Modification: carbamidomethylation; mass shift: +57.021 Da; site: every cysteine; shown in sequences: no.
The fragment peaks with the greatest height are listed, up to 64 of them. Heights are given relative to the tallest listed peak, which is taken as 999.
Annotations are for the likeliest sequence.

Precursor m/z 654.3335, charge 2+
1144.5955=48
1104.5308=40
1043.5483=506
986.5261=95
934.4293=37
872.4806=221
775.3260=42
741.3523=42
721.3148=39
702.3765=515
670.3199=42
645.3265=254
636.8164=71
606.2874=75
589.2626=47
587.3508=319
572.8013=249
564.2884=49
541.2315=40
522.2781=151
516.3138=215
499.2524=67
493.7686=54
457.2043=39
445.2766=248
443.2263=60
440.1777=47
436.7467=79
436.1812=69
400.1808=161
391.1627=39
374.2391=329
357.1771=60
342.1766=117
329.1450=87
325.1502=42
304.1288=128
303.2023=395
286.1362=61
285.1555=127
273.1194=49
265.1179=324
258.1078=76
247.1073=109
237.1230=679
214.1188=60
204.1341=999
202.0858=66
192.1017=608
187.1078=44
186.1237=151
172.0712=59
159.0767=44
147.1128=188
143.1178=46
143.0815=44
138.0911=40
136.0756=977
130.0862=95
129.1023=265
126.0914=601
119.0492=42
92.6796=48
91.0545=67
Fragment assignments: 147.1128 -> y1 +K; 204.1341 -> y2 +G; 303.2023 -> y3 +V; 374.2391 -> y4 +A; 445.2766 -> y5 +A; 516.3138 -> y6 +A; 587.3508 -> y7 +A; 702.3765 -> y8 +D; 872.4806 -> y9 +K[Acetyl]; 436.7467 -> y9^2+; 986.5261 -> y10 +N; 493.7686 -> y10^2+; 1043.5483 -> y11 +G; 522.2781 -> y11^2+; 1144.5955 -> y12 +T; 572.8013 -> y12^2+; 265.1179 -> b2 +YT; 436.1812 -> b4 +GN; 606.2874 -> b5 +K[Acetyl]; 721.3148 -> b6 +D; 934.4293 -> b9 +AAA; 1104.5308 -> b11 +AV; 129.1023 -> y1-H2O; 130.0862 -> y1-NH3; 186.1237 -> y2-H2O; 187.1078 -> y2-NH3; 564.2884 -> y12-NH3^2+; 247.1073 -> b2-H2O; 304.1288 -> b3-H2O; 589.2626 -> b5-NH3; 775.3260 -> b7-NH3; 237.1230 -> a2; 645.3265 -> parent-H2O^2+; 143.0815 -> internal AA; 159.0767 -> internal TG; 172.0712 -> internal GN; 214.1188 -> internal AAA; 258.1078 -> internal DAA; 273.1194 -> internal TGN; 285.1555 -> internal NK[Acetyl]; 329.1450 -> internal DAAA; 342.1766 -> internal GNK[Acetyl]; 357.1771 -> internal K[Acetyl]DA; 400.1808 -> internal NK[Acetyl]D; 443.2263 -> internal TGNK[Acetyl]; 457.2043 -> internal GNK[Acetyl]D; 126.0914 -> Imm-K(ac)-NH3; 136.0756 -> Imm-Y; 143.1178 -> Imm-K(ac)
Leading candidate: YTGNK[Acetyl]DAAAAVGK, fairly high
Modifications: acetylation on K5; Molecular formula: C56H90N16O20; Theoretical neutral mass: 1306.6517 Da; Precursor neutral mass: 1306.652 Da

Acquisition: Recorded for this sample: method: data-dependent acquisition. The enzyme used for digestion was trypsin. Fragmentation | HCD.